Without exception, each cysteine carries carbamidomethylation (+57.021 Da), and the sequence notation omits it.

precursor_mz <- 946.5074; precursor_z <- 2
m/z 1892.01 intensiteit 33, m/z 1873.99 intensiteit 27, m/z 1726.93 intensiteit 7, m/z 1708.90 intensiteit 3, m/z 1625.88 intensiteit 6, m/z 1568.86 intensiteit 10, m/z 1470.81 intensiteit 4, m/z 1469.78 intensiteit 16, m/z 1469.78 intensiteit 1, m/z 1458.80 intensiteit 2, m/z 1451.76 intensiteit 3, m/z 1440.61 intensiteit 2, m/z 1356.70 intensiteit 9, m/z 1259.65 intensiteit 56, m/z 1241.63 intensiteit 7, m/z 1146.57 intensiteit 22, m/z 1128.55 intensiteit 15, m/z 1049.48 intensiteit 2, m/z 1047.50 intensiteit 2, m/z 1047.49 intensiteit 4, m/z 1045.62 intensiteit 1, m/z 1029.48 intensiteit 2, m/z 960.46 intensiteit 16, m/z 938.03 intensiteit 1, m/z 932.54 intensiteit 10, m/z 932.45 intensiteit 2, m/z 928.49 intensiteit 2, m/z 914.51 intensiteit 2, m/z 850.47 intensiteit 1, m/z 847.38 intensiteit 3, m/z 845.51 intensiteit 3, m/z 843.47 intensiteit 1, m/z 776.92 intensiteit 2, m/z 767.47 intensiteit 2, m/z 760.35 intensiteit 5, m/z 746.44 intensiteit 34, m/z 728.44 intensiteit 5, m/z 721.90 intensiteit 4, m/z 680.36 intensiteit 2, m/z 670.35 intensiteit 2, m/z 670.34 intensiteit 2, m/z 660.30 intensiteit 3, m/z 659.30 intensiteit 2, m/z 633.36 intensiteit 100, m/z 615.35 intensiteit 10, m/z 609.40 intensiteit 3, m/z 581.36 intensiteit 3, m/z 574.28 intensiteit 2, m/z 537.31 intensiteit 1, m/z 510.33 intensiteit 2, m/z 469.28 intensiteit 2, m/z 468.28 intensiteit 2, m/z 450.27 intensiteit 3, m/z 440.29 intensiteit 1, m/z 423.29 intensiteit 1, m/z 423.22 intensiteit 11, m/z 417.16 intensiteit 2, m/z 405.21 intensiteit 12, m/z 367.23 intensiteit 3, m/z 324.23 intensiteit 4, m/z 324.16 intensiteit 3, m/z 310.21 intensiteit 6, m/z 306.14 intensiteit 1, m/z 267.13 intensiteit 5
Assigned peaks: y2 (267.13), y3 (324.16), y4 (423.22), y6 (633.36), y7 (746.44), y8 (845.51), y9 (932.54), y10 (1045.62), b4 (417.16), b6 (659.30), b7 (760.35), b8 (847.38), b9 (960.46), b10 (1047.50), b11 (1146.57), b12 (1259.65), b13 (1356.70), b14 (1469.78), b15 (1568.86), b16 (1625.88), b17 (1726.93), y3-18 (306.14), y4-18 (405.21), y6-18 (615.35), y7-18 (728.44), b10-18 (1029.48), b11-18 (1128.55), b12-18 (1241.63), b13-17(2+) (670.34), b14-18 (1451.76), b17-18 (1708.90), precursor (1892.01), int. VLP (310.21), int. PIVG (367.23), int. VLPI (423.29), int. PIVGT (468.28)
Candidate peptides:
- TADEKNTSLSVLPIVGTF, 0.99
Elemental formula: C84H138N20O29 | Calculated mass: 1890.9939 Da | Explained intensity: 83% | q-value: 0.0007 | Source protein: Uncharacterized protein (Fjoh_3442, A5FEB7) | Position in protein: 43-60 | Peptide ends: one end was not made by the enzyme | Order not fixed by the main ion series: T1-E4, K5-N6

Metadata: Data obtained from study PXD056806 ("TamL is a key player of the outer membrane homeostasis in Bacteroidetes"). Source organism: Flavobacterium johnsoniae. Sample details: medium: CYE medium. Digestion of the proteins employed trypsin. Instrument used: timsTOF Pro.